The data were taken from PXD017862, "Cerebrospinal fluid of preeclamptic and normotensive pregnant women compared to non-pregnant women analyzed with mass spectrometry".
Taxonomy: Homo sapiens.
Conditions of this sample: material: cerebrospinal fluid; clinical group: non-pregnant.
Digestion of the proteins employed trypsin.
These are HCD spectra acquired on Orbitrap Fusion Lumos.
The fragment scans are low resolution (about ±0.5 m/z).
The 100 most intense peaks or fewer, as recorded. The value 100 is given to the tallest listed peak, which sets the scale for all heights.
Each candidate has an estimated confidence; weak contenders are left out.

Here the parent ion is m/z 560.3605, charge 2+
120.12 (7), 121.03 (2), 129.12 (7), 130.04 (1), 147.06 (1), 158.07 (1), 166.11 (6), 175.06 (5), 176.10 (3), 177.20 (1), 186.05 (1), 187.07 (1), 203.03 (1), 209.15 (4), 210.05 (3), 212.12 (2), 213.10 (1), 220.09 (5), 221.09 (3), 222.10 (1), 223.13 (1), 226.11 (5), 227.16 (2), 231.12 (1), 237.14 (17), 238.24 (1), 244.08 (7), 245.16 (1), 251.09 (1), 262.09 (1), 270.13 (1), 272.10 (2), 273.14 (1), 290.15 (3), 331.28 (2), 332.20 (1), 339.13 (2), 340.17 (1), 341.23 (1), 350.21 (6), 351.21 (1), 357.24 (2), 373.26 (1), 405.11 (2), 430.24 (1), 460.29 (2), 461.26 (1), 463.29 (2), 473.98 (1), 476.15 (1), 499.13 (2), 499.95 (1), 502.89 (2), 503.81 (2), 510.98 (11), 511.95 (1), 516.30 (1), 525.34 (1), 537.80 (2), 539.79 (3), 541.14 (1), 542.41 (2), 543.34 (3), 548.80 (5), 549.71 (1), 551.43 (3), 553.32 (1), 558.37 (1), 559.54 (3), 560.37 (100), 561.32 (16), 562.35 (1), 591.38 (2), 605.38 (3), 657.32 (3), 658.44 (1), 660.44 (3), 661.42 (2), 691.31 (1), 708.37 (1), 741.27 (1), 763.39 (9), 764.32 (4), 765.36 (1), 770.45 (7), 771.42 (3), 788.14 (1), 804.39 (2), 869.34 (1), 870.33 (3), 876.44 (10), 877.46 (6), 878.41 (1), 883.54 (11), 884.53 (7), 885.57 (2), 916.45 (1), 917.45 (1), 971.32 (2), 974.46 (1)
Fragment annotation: 129.12 y1-H2O; 147.06 y1; 226.11 y2-H2O; 244.08 y2; 763.39 y7; 764.32 y7 iso1; 876.44 b8; 877.46 b8 iso1
Leading candidate: IKDPPVLIPK
Chance of being right: 75%